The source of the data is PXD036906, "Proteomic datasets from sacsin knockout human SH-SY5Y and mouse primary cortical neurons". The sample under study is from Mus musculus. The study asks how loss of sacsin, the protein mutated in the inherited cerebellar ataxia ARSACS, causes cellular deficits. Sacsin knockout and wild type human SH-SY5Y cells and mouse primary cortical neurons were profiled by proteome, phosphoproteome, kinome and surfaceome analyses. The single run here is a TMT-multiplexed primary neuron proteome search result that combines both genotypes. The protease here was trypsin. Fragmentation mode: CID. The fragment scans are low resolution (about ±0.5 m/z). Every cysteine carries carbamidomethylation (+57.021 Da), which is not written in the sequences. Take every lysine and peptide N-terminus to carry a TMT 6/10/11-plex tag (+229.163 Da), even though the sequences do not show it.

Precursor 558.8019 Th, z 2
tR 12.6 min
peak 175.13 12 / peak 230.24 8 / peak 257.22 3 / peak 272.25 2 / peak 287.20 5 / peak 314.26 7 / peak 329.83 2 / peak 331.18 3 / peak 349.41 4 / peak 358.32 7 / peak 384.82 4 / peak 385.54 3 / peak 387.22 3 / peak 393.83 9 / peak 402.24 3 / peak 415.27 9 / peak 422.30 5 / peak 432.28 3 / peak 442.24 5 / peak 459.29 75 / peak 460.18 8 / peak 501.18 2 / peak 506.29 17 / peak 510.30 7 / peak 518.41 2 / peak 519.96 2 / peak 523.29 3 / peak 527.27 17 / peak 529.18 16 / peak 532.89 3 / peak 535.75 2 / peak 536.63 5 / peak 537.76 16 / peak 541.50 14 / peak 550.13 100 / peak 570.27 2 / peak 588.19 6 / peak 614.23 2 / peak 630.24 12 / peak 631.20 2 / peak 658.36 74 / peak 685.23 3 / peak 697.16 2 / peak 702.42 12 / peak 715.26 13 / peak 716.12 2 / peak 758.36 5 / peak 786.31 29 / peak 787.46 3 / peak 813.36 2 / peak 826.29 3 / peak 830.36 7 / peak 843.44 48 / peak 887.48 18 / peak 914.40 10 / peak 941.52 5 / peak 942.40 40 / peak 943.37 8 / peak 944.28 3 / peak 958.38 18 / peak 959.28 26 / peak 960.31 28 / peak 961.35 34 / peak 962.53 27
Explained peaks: y1 +R at 175.13, y3 +GV at 331.18, y4 +A at 402.24, y5 +G at 459.29, y5++ at 230.24, y7 +NE at 702.42, y8 +Q at 830.36, b1 +G at 287.20, b2 +Q at 415.27, b3 +N at 529.18, b4 +E at 658.36, b5 +G at 715.26, b6 +A at 786.31, b7 +G at 843.44, b8 +V at 942.40, y2-NH3 at 257.22, y3-NH3 at 314.26, y5-NH3 at 442.24, y6-H2O at 570.27, y8-NH3 at 813.36, a2 at 387.22, parent-H2O++ at 550.13, y5 M+1 at 460.18, b5 M+1 at 716.12, b6 M+1 at 787.46, b8 M+1 at 943.37
First choice: GQNEGAGVR, probability 0.99
PTMs: only the fixed ones
Molecular formula: C42[13C]4H78N15[15N]O16
Calculated monoisotopic mass: 1115.5886 Da
Precursor mass error: +0.6 ppm
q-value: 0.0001
Protein: Serine/threonine-protein kinase LMTK2 (Lmtk2, Q3TYD6)
Position in protein: 770-778
Taxon: Mus musculus
Order taken from the database: none